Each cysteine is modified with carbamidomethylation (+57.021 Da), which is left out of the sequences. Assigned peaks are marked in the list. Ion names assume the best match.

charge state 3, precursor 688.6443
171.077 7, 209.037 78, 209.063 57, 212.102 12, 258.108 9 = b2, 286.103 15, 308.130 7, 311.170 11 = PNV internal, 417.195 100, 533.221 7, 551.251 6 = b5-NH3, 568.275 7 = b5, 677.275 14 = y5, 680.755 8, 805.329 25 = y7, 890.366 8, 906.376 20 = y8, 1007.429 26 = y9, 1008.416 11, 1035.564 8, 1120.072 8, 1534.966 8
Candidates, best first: {"EQPNVFNDITTGANNCNR": "highly likely"}
Modified residues: only the fixed ones
Elemental formula: C83H130N28O32S
Error: -0.8 ppm
Intensity explained: 26%
Backbone bonds with an ion: 6 of 17

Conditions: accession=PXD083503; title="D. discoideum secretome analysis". Taxon: Dictyostelium discoideum. The study asks which proteins starved Dictyostelium discoideum amoebae secrete, to list candidate bacteriolytic effectors acting against Pseudomonas aeruginosa. Secreted proteins from a cell-free supernatant of starved cells were identified by LC-MS/MS in a single run. Experimental condition: material: culture supernatant (secretome); treatment: starvation; time: 6 h; medium: phosphate buffer-sorbitol with 100 µM CaCl2. Proteolysis: trypsin. The data come from Q Exactive.